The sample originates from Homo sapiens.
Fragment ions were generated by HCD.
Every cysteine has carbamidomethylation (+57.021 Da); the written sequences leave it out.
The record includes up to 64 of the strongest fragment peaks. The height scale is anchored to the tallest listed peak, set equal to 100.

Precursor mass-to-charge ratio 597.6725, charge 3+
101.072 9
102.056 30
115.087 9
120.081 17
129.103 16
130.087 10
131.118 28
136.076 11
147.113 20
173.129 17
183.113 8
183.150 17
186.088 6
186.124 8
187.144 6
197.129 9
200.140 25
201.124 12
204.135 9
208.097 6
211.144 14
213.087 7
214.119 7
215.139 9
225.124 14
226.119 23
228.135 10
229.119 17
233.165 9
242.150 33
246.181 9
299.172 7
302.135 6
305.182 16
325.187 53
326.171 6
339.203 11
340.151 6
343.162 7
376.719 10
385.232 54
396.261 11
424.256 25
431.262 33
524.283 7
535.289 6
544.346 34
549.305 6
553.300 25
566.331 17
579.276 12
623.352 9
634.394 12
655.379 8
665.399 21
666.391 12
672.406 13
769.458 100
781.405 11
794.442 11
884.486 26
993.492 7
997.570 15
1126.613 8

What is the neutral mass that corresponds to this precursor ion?
Using (m/z − 1.00728) × 3, the mass is 1789.996 Da.

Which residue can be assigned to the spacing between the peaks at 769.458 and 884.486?
The two peaks differ by 115.028; this matches aspartate (D), residue mass 115.027.

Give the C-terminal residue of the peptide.
The residue is lysine (K).

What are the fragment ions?
y1 +K: 147.113
y2 +V: 246.181
y4 +GQ: 431.262
y5 +I: 544.346
y6 +Q: 672.406
y7 +P: 769.458
y7^2: 385.232
y8 +D: 884.486
y9 +I: 997.570
y10 +E: 1126.613
b2 +LQ: 242.150
b3 +P: 339.203
b5 +LN: 566.331
b6 +V: 665.399
b7 +E: 794.442
y1-H2O: 129.103
y1-NH3: 130.087
y6-NH3: 655.379
y7-NH3^2: 376.719
b2-NH3: 225.124
b5-NH3: 549.305
int. PL-CO: 183.150
int. GQ: 186.088
int. NV-CO: 186.124
int. LN-CO: 200.140
int. VE-CO: 201.124
int. PL: 211.144
int. DP: 213.087
int. NV: 214.119
int. QP: 226.119
int. LN: 228.135
int. VE: 229.119
int. QIG: 299.172
int. PLN: 325.187
int. IDP: 326.171
int. NVE: 343.162
int. PLNV: 424.256
int. PQIGQ: 524.283
int. PLNVE: 553.300
int. PQIGQV: 623.352
imm(Q): 101.072
imm(E): 102.056

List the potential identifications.
  LQPLNVEIDPQIGQVK - confident, 99%

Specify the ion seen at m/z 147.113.
The peak at m/z 147.113 is y1: the last residue (K), charge 1+.